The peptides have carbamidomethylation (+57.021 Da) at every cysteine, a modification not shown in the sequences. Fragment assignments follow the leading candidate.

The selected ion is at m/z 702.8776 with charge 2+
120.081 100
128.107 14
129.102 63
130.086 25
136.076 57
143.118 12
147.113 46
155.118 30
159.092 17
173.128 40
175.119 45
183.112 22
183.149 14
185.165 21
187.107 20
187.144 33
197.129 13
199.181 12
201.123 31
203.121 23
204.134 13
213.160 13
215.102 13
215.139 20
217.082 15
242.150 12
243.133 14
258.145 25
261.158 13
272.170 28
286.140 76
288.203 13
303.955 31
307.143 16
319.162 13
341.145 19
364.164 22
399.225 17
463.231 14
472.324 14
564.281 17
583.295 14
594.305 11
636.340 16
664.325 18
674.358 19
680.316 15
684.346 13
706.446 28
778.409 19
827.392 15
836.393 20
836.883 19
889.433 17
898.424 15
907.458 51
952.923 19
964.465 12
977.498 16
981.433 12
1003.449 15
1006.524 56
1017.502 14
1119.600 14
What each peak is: 286.14 (b3+); 129.10 (y1-H2O+); 1006.52 (y9+); 907.46 (y8+); 147.11 (y1+); 130.09 (y1-NH3+); 258.15 (a3+); 364.16 (y3+); 778.41 (y7+); 564.28 (y5+); 889.43 (y8-H2O+); 399.23 (b4+); 307.14 (y2+); 1119.60 (y10+); 463.23 (y4+)
Peptide matches:
1. DGLIVETLTVGCK, near certain
Formula: C60H105N15O21S | Precursor mass error: +5.4 ppm | Bonds covered: 9 of 12 | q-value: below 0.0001 | Protein match: Zinc finger MYND domain-containing protein 11 (ZMYND11, Q15326) | Location: 62-74 | Taxon: Homo sapiens | Order not shown by the fragments: D1-L3, T7-L8

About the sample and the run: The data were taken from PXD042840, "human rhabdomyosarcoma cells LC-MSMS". Species sampled: Homo sapiens. The sample: strain: RD cell line; EV-A71 strain H; material: cells; medium: DMEM with 2% FBS; treatment: EV-A71 infection + Pien Tze Huang; dose: 20 µg/mL Pien Tze Huang; MOI 0.01; time: 24 h. Peptides were generated by digestion with trypsin. Instrument: Q Exactive HF (fragmentation by HCD).